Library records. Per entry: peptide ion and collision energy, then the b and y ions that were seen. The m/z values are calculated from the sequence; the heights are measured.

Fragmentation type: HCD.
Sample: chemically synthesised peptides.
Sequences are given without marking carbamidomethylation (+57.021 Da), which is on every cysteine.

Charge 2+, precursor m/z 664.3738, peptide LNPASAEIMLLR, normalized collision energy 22
175.119=10 y1
228.134=110 b2
288.203=10 y2
325.187=6 b3
396.224=23 b4
401.287=13 y3
483.256=9 b5
532.328=22 y4
550.810=999 y10(2+)
554.293=7 b6
607.832=33 y11(2+)
645.412=19 y5
683.336=6 b7
774.454=32 y6
796.420=5 b8
845.491=33 y7
927.460=5 b9
932.523=70 y8
1003.560=18 y9
1040.544=3 b10
1100.613=171 y10
1153.629=2 b11
1214.656=2 y11

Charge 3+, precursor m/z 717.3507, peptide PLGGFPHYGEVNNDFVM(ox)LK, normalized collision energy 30
147.113=131 y1
211.144=502 b2
260.197=93 y2
268.166=125 b3
325.187=45 b4
353.687=313 b7(2+)
407.232=196 y3
435.219=80 b8(2+)
463.730=43 b9(2+)
472.255=105 b5
506.301=98 y4
528.251=263 b10(2+)
569.308=132 b6
577.785=90 b11(2+)
634.807=51 b12(2+)
653.369=150 y5
691.828=38 b13(2+)
706.367=150 b7
749.341=241 b14(2+)
768.396=127 y6
791.372=73 y13(2+)
822.876=72 b15(2+)
839.898=396 y14(2+)
882.439=159 y7
941.943=39 y16(2+)
970.454=999 y17(2+)
996.482=245 y8
1026.996=427 y18(2+)
1055.495=70 b10
1095.550=82 y9
1154.563=57 b11
1224.593=69 y10
1281.614=204 y11
1444.678=98 y12

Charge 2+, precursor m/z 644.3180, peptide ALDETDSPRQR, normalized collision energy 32
175.119=125 y1
185.128=91 b2
300.155=108 b3
303.178=45 y2
322.185=999 y5(2+)
379.699=28 y6(2+)
429.198=37 b4
430.223=156 y7(2+)
494.744=602 y8(2+)
530.246=16 b5
552.257=120 y9(2+)
556.331=48 y4
608.799=53 y10(2+)
643.363=225 y5
645.273=73 b6
732.305=9 b7
758.390=21 y6
859.438=21 y7
985.458=33 b9
988.481=13 y8
1103.508=29 y9
1113.517=42 b10

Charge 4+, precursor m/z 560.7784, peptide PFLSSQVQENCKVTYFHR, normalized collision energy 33
175.119=367 y1
245.128=560 b2
311.658=32 y4(2+)
312.178=230 y2
358.213=332 b3
362.182=34 y5(2+)
445.245=253 b4
459.246=434 y3
475.764=65 y7(2+)
532.277=163 b5
555.779=163 y8(2+)
612.801=315 y9(2+)
622.310=452 y4
628.300=24 y15(3+)
660.335=504 b6
677.322=476 y10(2+)
723.357=999 y5
741.351=492 y11(2+)
759.404=107 b7
790.886=336 y12(2+)
822.426=526 y6
854.915=26 y13(2+)
898.431=75 y14(2+)
941.947=84 y15(2+)
950.521=146 y7
1110.551=60 y8
1224.594=74 y9
1353.637=38 y10